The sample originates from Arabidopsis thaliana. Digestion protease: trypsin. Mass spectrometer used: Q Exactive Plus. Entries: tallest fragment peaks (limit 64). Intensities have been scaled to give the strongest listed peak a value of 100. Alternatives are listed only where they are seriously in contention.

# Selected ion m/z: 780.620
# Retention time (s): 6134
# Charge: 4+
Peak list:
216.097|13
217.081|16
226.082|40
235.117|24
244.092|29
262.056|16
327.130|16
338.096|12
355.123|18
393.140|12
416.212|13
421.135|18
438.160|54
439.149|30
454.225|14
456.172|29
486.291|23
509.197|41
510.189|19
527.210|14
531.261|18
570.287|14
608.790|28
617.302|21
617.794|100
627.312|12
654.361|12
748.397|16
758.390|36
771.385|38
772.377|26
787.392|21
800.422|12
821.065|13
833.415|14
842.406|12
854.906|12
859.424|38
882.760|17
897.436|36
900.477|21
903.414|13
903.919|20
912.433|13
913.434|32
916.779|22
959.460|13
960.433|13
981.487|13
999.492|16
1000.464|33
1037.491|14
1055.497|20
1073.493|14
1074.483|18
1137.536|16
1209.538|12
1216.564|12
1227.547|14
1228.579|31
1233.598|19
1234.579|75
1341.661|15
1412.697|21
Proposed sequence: ENETALSGPRPMEWSTVPHSASQGPGPN(deam)GK
Reliability: 85%
Not ruled out: none
Calculated mass: 3118.4414 Da
Explained intensity: 40%
Cleavages seen: 11 of 29
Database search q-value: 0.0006
Species: Arabidopsis thaliana
Measured neutral mass: 3118.451 Da
Interpreted peaks: a2 at 216.097; b2-H2O at 226.082; b2 at 244.092; internal-GPN(deam)G at 327.130; b3-H2O at 355.123; y4 at 416.212; b4-H2O at 456.172; b5-H2O at 527.210; y6 at 570.287; y13-H2O²⁺ at 608.790; y13²⁺ at 617.794; y7 at 627.312; y9 at 842.406; y26³⁺ at 882.760; y10 at 913.434; y28³⁺ at 959.460; y11 at 1000.464; b10-H2O at 1037.491; b10 at 1055.497; y12 at 1137.536; y13-H2O at 1216.564; y13 at 1234.579